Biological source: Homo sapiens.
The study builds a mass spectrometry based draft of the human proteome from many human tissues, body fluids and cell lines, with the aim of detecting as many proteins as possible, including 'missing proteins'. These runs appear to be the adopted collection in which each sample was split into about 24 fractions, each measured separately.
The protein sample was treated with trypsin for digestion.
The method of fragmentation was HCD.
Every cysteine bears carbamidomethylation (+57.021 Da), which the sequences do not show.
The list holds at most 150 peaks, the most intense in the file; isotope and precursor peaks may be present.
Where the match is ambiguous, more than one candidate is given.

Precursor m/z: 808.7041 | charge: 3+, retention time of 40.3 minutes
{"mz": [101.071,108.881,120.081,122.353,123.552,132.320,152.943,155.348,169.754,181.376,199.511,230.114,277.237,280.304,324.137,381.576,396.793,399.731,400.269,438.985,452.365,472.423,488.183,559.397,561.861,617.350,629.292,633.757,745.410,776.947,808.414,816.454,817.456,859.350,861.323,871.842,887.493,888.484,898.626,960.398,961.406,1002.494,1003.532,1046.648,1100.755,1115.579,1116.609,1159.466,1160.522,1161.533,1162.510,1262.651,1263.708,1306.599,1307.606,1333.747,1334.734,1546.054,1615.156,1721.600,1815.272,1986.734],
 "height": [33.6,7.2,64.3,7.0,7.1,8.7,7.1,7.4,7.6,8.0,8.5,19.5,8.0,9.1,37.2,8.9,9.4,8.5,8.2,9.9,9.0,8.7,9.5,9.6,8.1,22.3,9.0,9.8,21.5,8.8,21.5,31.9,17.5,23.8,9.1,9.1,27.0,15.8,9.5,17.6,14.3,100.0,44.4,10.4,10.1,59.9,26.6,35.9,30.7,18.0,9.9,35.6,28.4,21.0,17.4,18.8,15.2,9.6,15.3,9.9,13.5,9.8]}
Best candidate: MPPYDEQ[+0.9840]TQAFIDAAQEARNK, 25%; MPPYDEQTQ[+0.9840]AFIDAAQEARNK, 20%; MPPYDEQTQAFIDAAQEARNK at M+1, 15%
Neutral mass: 2423.090 Da
What each peak is (top candidate): 1002.494 [y9], 120.081 [imm(F)], 1115.579 [y10], 1262.651 [y11], 101.071 [imm(Q)], 745.410 [y6]